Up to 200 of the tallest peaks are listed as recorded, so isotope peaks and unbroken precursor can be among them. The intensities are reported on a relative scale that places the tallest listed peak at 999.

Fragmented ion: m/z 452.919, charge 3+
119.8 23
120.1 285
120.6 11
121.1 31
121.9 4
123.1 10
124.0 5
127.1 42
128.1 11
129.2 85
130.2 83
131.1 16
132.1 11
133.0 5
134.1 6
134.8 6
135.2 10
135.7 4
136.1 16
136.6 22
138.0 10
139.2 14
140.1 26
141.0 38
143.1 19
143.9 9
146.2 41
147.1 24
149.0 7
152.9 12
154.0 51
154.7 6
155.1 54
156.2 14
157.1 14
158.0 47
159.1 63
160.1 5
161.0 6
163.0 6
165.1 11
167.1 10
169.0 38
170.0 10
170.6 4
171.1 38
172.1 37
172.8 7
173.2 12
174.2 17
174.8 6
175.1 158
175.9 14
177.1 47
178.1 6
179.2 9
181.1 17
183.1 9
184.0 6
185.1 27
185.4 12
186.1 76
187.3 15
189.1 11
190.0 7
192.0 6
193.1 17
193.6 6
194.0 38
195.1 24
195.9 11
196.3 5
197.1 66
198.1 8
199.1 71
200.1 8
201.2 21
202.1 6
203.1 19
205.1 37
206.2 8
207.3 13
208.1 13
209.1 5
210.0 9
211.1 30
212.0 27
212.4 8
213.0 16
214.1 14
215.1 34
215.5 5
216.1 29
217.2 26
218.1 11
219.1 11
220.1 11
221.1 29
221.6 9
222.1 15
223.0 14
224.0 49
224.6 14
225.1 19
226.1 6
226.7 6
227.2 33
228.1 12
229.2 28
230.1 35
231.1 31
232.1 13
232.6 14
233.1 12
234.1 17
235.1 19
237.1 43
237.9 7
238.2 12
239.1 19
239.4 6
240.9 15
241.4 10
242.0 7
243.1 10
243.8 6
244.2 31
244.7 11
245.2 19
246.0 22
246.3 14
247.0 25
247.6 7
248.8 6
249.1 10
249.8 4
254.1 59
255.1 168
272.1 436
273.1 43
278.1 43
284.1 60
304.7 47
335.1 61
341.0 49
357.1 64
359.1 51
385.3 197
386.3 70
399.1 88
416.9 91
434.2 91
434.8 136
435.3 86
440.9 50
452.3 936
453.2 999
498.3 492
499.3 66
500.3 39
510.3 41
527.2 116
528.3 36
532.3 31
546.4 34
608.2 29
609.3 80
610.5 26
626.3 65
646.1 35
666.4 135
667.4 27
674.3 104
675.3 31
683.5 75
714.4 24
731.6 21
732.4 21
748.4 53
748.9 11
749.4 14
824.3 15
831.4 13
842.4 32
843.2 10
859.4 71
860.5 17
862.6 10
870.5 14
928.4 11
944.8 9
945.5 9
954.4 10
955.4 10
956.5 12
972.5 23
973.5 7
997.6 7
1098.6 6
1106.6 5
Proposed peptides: {"[Delta:H(2)C(2)]-KEWGFGQLIPR": "tentative"}
Neutral mass: 1355.735 Da
Explained peaks: 175.1 y1+, 272.1 y2+, 385.3 y3+, 498.3 y4+, 626.3 y5+, 683.5 y6+, 155.1 b1+, 284.1 b2+, 527.2 b4+, 674.3 b5+, 859.4 b7+, 972.5 b8+, 158.0 y1-NH3+, 254.1 y2-H2O+, 609.3 y5-NH3+, 510.3 b4-NH3+, 127.1 a1+, 120.1 imm. F, 159.1 imm. W, 386.3 y3+ M+1, 499.3 y4+ M+1, 528.3 b4+ M+1, 610.5 y5-NH3+ M+1, 675.3 b5+ M+1, 860.5 b7+ M+1, 973.5 b8+ M+1

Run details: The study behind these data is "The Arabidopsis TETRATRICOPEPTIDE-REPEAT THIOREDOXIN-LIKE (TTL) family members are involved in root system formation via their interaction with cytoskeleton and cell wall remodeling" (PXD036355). The sample comes from Arabidopsis thaliana. The sample: material: seedlings (2-week-old); extract: anti-GFP immunoprecipitate. Digested with trypsin. The spectra were recorded on Orbitrap Fusion. Expect fragment mass errors of up to 0.5 m/z.